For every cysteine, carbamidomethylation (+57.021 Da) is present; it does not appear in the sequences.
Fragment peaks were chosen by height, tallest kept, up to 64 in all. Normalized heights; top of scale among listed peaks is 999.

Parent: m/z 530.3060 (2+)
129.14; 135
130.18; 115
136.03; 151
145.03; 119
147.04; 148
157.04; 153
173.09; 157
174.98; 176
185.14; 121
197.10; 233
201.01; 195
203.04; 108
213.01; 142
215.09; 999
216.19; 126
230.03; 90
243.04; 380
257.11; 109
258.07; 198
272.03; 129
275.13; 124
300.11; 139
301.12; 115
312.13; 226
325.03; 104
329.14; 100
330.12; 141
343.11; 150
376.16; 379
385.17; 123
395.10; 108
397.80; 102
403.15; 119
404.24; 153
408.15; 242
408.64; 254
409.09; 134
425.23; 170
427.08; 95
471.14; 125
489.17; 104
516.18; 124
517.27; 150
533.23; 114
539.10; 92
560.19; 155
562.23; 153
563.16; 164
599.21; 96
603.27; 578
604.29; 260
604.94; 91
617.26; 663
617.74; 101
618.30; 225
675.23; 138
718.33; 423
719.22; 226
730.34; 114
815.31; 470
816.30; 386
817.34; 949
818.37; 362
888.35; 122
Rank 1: LESIGAITQK
Assignment confidence: very strong, 99%
Alternatives: nothing close
Mods: none
Chemical formula: C46H82N12O16
Theoretical neutral mass: 1058.5972 Da
Share of listed intensity explained: 40%
Cleavages seen: 8 of 9
Taxon: Trichodesmium erythraeum
Measured neutral mass: 1058.597 Da
Residues the ladder does not order: L1-E2
Identified fragments:
  147.04 y1
  275.13 y2
  376.16 y3
  489.17 y4
  560.19 y5
  617.26 y6
  730.34 y7
  817.34 y8
  243.04 b2
  330.12 b3
  257.11 y2-H2O
  258.07 y2-NH3
  599.21 y6-H2O
  312.13 b3-H2O
  425.23 b4-H2O
  215.09 a2
  818.37 y8+i

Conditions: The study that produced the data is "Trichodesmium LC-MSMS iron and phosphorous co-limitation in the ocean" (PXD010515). The sample material stems from Trichodesmium erythraeum IMS101. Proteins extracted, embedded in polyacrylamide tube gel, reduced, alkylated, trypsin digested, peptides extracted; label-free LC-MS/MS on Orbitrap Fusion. Sample conditions: strain: IMS101. The protease used was trypsin. Acquired on Orbitrap Fusion. Fragments were measured at unit resolution, so match them within 0.5 m/z.